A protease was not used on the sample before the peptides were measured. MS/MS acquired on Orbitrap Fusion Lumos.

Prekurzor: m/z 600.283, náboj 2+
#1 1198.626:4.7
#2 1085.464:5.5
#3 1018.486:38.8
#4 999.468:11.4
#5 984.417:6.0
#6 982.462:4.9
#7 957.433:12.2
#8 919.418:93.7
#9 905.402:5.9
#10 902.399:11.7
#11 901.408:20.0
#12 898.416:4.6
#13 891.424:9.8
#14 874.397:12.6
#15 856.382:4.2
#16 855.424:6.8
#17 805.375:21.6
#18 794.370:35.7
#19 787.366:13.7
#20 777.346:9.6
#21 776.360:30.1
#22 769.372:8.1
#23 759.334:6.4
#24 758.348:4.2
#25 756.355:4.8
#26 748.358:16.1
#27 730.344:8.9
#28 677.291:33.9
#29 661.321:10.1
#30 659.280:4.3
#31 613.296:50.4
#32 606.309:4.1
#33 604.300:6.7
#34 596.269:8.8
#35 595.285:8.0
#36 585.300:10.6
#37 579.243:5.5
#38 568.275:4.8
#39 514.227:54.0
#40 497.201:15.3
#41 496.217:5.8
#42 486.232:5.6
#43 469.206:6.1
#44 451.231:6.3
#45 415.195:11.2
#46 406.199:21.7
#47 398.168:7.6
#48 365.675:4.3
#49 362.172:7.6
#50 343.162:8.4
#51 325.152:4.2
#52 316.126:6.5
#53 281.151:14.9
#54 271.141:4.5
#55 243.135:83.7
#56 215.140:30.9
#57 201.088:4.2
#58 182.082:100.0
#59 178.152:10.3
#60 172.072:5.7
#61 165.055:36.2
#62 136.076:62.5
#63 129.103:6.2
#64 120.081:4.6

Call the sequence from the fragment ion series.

The neutral mass of the precursor (m/z 600.283, 2+) is 1198.551 Da.

Beginning at water plus a proton (19.018), read the y ions from the C-terminus:
y1 182.082: +163.064 = Y
y2 281.151: +99.069 = V
y? 596.269: +315.118 = a gap that fits E + W (order open)
y? 794.370: +198.101 = a gap that fits P + T (order open)
y? 957.433: +163.063 = Y
The gap from the last y ion to the whole peptide (MH+) is 242.13, which corresponds to a gap that fits E + L/I, or K + N (order open)

The b series goes from the N-terminus, and its starting value is a proton (1.007):
b2 243.135: +242.128 = a gap that fits E + L/I, or K + N (order open)
b3 406.199: +163.064 = Y
b5 604.300: +198.101 = a gap that fits P + T (order open)
b6 661.321: +57.021 = G
b7 748.358: +87.037 = S
b8 805.375: +57.017 = G
b9 919.418: +114.043 = N
b10 1018.486: +99.068 = V
MH+ less water exceeds the last b ion by 163.06, corresponding to Y

Partial sequence: [242.128]Y[198.101]GSGNVY.

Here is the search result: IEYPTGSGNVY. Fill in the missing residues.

242.128 = IE (calculated 242.127)
198.101 = PT (calculated 198.100)
The peptide's calculated mass is 1198.551 Da.

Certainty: 0.99
Fragment annotation: y1 (182.082) | y2 (281.151) | y6 (596.269) | y8 (794.370) | y9 (957.433) | b2 (243.135) | b3 (406.199) | b5 (604.300) | b6 (661.321) | b7 (748.358) | b8 (805.375) | b9 (919.418) | b10 (1018.486) | y6-17 (579.243) | y8-18 (776.360) | y8-17 (777.346) | b7-18 (730.344) | b8-18 (787.366) | b9-18 (901.408) | b9-17 (902.399) | a2 (215.140) | a9 (891.424) | internal GN (172.072) | internal GNV (271.141) | internal GSGN (316.126) | internal PTGS (343.162) | internal YPT (362.172) | internal PTGSGN (514.227) | Y immonium (136.076)